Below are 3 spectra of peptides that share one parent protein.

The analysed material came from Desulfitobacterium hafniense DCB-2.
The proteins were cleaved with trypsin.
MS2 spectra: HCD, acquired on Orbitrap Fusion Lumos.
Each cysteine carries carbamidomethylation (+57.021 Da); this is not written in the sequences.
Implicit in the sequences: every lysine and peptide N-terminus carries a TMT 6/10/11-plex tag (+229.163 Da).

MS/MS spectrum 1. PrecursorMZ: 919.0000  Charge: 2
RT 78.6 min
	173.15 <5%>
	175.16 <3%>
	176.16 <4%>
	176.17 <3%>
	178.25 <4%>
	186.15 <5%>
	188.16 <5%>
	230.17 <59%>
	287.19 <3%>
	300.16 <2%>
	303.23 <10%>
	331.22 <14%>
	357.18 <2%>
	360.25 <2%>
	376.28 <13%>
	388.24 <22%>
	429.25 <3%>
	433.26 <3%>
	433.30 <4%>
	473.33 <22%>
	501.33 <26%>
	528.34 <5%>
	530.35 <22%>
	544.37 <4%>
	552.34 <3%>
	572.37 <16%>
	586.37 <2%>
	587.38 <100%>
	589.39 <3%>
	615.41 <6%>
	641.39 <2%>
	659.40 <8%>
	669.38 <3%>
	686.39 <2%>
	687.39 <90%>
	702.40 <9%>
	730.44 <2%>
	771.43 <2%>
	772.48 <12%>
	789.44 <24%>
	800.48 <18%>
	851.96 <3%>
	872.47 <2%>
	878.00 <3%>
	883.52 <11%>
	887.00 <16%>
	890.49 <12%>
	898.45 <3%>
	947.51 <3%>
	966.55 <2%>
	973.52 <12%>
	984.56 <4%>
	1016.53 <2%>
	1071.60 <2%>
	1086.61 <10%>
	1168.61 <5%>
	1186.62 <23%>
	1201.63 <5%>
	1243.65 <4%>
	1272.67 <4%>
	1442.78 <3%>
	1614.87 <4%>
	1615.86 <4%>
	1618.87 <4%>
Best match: TGLADLM(+15.99)TSDGPGK, confident
Ion assignments:
230.17: tag ion
300.16: int(LAD)
303.23: a1
331.22: b1
357.18: int(GLAD)
360.25: a2
376.28: y1
388.24: b2
433.30: y2
473.33: a3
501.33: b3
530.35: y3
544.37: a4
572.37: b4
587.38: y4
659.40: a5
669.38: b5-H2O
687.39: b5
702.40: y5
771.43: y6-H2O
772.48: a6
789.44: y6
800.48: b6
872.47: y7-H2O
883.52: b7-CH4SO
887.00: precursor-CH4SO 2+
890.49: y7
947.51: b7
973.52: y8-CH4SO
984.56: b8-CH4SO
1071.60: b9-CH4SO
1086.61: y9-CH4SO
1186.62: b10-CH4SO
1201.63: y10-CH4SO
1243.65: b11-CH4SO
1272.67: y11-CH4SO
1442.78: y13-CH4SO

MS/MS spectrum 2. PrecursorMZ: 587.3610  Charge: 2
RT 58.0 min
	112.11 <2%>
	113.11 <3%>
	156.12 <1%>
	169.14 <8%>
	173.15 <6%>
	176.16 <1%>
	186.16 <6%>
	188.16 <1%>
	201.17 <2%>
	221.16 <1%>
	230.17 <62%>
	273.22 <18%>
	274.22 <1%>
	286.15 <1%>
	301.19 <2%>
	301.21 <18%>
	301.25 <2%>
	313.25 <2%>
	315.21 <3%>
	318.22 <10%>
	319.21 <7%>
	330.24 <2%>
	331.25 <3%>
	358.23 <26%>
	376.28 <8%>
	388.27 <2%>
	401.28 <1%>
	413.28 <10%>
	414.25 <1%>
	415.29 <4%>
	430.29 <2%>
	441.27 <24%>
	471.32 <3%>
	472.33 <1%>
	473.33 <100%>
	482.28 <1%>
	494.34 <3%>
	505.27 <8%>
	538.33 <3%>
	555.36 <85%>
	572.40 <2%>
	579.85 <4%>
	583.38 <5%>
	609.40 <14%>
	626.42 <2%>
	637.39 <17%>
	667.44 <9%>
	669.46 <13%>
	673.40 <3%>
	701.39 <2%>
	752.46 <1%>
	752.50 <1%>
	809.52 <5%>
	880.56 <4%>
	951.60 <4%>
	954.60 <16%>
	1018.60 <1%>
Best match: AGM(+15.99)PVPK, confident
Ion assignments:
230.17: tag ion
273.22: a1
301.21: b1
330.24: a2
358.23: b2
376.28: y1
441.27: b3-CH4SO
473.33: y2
505.27: b3
538.33: b4-CH4SO
555.36: precursor-CH4SO 2+
572.40: y3
637.39: b5-CH4SO
669.46: y4
673.40: a5
701.39: b5
752.50: y5-CH4SO
809.52: y6-CH4SO

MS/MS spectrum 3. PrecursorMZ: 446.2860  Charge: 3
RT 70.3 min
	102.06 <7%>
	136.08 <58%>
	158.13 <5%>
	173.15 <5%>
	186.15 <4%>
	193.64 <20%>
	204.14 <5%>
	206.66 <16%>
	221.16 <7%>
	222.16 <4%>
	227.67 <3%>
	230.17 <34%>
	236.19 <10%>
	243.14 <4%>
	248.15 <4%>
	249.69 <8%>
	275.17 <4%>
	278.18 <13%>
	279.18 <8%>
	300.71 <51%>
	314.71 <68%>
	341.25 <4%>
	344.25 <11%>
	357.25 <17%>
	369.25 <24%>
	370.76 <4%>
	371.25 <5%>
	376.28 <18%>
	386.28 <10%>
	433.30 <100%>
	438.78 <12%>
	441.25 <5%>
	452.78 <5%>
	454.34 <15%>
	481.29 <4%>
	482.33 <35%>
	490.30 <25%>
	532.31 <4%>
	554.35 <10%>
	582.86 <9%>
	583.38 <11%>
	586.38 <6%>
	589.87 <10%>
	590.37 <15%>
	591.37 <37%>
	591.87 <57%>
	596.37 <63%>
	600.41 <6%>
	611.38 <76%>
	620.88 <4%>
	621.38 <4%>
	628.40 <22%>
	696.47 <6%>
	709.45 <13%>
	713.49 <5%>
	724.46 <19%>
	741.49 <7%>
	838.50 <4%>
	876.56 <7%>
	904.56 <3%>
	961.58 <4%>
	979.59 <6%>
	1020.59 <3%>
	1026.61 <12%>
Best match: RIEIYGK, confident
Ion assignments:
102.06: immonium E
136.08: immonium Y
193.64: b1 2+
230.17: tag ion
243.14: int(IE)
314.71: b3 2+
371.25: b4 2+
376.28: y1
386.28: b1
433.30: y2
452.78: b5 2+
481.29: b6 2+
482.33: b2-NH3
596.37: y3
600.41: a3
611.38: b3-NH3
628.40: b3
709.45: y4
713.49: a4
724.46: b4-NH3
741.49: b4
838.50: y5
876.56: a5
904.56: b5
961.58: b6

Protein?
Succinate--CoA ligase (ADP-forming) (Dhaf_3089, B8G051).

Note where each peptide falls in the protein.
AGMPVPK (16-22), TGLADLMTSDGPGK (376-389), RIEIYGK (390-396).

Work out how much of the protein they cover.
Residues covered: 28; residues in the protein: 425; coverage: 7%.